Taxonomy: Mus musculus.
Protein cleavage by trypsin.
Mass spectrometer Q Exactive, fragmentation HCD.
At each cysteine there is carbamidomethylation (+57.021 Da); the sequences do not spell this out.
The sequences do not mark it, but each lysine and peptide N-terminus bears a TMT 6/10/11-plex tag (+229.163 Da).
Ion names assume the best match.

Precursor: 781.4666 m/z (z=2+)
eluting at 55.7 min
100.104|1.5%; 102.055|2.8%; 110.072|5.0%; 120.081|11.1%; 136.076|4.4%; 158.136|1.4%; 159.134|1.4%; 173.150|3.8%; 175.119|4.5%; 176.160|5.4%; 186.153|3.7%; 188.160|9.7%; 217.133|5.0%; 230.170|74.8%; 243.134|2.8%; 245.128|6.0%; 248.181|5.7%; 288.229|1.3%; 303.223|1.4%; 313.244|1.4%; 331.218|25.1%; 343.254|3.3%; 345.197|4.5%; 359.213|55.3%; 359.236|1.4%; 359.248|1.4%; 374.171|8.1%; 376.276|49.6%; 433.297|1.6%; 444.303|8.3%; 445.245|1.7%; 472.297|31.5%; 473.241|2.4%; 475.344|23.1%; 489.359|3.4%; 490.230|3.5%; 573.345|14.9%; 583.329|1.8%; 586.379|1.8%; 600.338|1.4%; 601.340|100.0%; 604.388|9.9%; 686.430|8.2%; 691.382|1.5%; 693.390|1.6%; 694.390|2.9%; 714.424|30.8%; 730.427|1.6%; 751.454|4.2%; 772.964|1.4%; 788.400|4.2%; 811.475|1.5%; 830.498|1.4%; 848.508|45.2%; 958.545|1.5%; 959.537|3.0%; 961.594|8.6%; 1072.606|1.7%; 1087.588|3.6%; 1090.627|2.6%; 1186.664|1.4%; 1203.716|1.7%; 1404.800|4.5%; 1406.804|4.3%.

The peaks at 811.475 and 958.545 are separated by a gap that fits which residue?
The spacing comes out at 147.070. That corresponds to phenylalanine (F), residue mass 147.068.

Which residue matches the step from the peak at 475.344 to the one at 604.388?
The gap comes to 129.044. The residue that fits is glutamate (E), residue mass 129.043.

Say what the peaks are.
| m/z | ion |
|---|---|
| 102.055 | immonium E |
| 120.081 | immonium F |
| 217.133 | int. PF-CO |
| 230.170 | cleaved tag |
| 243.134 | int. LE |
| 245.128 | int. PF |
| 331.218 | a(1) |
| 359.213 | b(1) |
| 359.248 | y(1)-NH3 |
| 374.171 | int. PFE |
| 376.276 | y(1) |
| 444.303 | a(2) |
| 472.297 | b(2) |
| 473.241 | int. PFEV |
| 475.344 | y(2) |
| 573.345 | a(3) |
| 583.329 | b(3)-H2O |
| 586.379 | y(3)-H2O |
| 601.340 | b(3) |
| 604.388 | y(3) |
| 686.430 | a(4) |
| 714.424 | b(4) |
| 751.454 | y(4) |
| 811.475 | b(5) |
| 830.498 | y(5)-H2O |
| 848.508 | y(5) |
| 958.545 | b(6) |
| 961.594 | y(6) |
| 1087.588 | b(7) |
| 1090.627 | y(7) |
| 1186.664 | b(8) |
| 1203.716 | y(8) |

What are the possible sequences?
ELELPFEVK
Est. probability: 99%

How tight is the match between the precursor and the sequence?
The calculated m/z is 781.4657, so the error is +1.1 ppm.

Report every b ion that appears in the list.
b1, b2, b3, b4, b5, b6, b7 and b8.